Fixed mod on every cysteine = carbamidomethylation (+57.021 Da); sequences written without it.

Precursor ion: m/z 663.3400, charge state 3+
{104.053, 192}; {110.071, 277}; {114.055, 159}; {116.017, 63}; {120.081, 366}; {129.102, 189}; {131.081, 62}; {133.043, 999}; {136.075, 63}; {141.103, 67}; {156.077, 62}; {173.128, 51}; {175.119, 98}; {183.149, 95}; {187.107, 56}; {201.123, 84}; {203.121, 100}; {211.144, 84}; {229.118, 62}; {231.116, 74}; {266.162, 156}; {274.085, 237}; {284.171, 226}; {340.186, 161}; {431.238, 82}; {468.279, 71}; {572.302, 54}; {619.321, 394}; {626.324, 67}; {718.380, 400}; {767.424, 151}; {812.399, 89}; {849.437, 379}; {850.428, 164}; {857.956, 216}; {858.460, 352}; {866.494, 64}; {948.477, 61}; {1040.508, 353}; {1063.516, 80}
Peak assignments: 133.043 Imm-C(cam) | 718.380 y6+ | 619.321 y5+ | 849.437 y7+ | 120.081 Imm-F | 1040.508 b9+ | 858.460 y15++ isotope | 110.071 Imm-H | 274.085 b2+ | 284.171 y2+ | 857.956 y15++ | 104.053 Imm-M | 129.102 y1-H2O+ | 340.186 internal PLE | 114.055 b1+ | 266.162 y2-H2O+ | 203.121 internal VM-CO | 183.149 internal PL-CO | 812.399 b7+ | 211.144 internal PL | 201.123 internal LD-CO | 431.238 y3+ | 1063.516 y9+ | 231.116 internal VM | 468.279 internal PLEK | 229.118 internal LD | 187.107 internal VS
Candidates, best first: {"[Acetyl]-ACPLEKALDVMVSTFHK": "99%"}
Mods: acetylation on the N-terminus
Molecular formula: C88H142N22O26S2
Monoisotopic mass: 1986.9907 Da
Bond coverage: 10 of 16
Protein match: Protein S100-A4 (S100A4, P26447)
Observed mass: 1986.998 Da
Order taken from the database: P3-A7, S13-T14, H16-K17

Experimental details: organism=Homo sapiens. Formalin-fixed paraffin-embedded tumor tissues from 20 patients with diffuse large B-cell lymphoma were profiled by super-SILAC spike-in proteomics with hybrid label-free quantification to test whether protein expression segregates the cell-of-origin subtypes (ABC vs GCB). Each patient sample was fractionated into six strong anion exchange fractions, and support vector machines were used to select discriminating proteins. Conditions of this sample: material: formalin-fixed paraffin-embedded tumor tissue; clinical group: diffuse large B-cell lymphoma; mixed: patient tumor and super-SILAC cell line standard; extract: tryptic peptides, strong anion exchange fractionation. Protein digestion was performed with trypsin. The peptide ions were fragmented by HCD.